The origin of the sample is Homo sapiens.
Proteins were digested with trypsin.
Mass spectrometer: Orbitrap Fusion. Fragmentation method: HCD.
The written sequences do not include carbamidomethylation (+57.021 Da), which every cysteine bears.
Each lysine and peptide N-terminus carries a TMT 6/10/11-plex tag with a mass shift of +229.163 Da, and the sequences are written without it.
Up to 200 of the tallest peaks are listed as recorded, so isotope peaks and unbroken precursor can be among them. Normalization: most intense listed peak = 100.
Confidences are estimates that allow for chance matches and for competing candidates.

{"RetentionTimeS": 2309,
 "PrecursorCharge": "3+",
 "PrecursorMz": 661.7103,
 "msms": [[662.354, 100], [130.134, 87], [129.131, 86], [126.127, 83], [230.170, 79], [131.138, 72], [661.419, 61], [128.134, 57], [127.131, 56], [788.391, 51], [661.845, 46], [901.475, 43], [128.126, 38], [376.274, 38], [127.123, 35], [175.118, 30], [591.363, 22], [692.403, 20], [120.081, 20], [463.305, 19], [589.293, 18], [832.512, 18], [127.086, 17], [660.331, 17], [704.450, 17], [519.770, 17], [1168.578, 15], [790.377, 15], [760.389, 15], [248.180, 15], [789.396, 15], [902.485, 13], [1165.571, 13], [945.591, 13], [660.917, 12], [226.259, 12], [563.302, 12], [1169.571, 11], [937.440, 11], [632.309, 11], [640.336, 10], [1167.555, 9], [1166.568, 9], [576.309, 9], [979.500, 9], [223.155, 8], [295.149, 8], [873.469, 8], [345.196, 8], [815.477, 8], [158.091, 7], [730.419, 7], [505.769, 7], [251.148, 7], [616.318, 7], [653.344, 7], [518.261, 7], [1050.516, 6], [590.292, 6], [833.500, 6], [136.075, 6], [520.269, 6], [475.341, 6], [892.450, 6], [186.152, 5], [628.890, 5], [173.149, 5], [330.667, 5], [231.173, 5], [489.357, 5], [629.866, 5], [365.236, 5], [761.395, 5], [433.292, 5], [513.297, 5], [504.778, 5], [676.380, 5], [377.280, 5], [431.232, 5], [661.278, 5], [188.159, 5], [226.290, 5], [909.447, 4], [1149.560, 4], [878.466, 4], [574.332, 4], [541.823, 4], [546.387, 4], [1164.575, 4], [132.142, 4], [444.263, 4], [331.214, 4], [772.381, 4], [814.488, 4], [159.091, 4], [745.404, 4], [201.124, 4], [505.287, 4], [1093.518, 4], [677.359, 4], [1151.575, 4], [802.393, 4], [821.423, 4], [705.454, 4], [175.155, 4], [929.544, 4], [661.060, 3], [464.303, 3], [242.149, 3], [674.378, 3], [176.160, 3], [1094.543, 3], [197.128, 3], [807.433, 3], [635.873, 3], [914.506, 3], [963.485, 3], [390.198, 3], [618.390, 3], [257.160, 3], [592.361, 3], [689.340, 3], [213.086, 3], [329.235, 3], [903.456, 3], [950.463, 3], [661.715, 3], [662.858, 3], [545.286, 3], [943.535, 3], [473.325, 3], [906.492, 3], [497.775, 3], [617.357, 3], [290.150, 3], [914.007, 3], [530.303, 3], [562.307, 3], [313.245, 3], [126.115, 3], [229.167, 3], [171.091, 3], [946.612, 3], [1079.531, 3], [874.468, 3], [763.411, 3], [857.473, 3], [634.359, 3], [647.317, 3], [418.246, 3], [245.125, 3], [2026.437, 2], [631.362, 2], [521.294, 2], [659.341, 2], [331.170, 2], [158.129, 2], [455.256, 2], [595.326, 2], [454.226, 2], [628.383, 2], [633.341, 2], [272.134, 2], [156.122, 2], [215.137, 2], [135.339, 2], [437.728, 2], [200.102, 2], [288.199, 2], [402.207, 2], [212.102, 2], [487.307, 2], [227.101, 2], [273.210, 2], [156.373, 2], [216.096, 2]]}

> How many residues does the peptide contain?
13 residues long.

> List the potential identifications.
#1 CQAAQLHLQLQSK, 99%

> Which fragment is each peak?
reporter ion = 130.134, reporter ion = 129.131, reporter ion = 126.127, whole tag = 230.170, reporter ion = 131.138, reporter ion = 128.134, reporter ion = 127.131, b5 = 788.391, b6 = 901.475, reporter ion = 128.126, y1 = 376.274, reporter ion = 127.123, y3 = 591.363, y2 = 463.305, b3 = 589.293, y5 = 832.512, y4 = 704.450, b7^2 = 519.770, a5 = 760.389, b5 M+1 = 789.396, b6 M+1 = 902.485, y6 = 945.591, b9^2 = 640.336, b8^2 = 576.309, y2-H2O^2 = 223.155, y5-NH3 = 815.477, b2 = 518.261, b3 M+1 = 590.292, b7^2 M+1 = 520.269, whole tag M+1 = 231.173, a5 M+1 = 761.395, y1 M+1 = 377.280, y3-NH3 = 574.332, y7^2 = 541.823, reporter ion M+1 = 132.142, y5-H2O = 814.488, y4 M+1 = 705.454, b1 = 390.198, y3 M+1 = 592.361, reporter ion = 126.115

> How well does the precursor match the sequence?
m/z calculated: 661.7118. Resulting error: -2.3 ppm.

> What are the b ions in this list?
b1, b2, b3, b5, b6, b7, b8 and b9.

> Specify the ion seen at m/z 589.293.
The peak at m/z 589.293 comes from b3, that is, the first 3 residues (CQA), charge 1+.

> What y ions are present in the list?
y1, y2, y3, y4, y5, y6 and y7.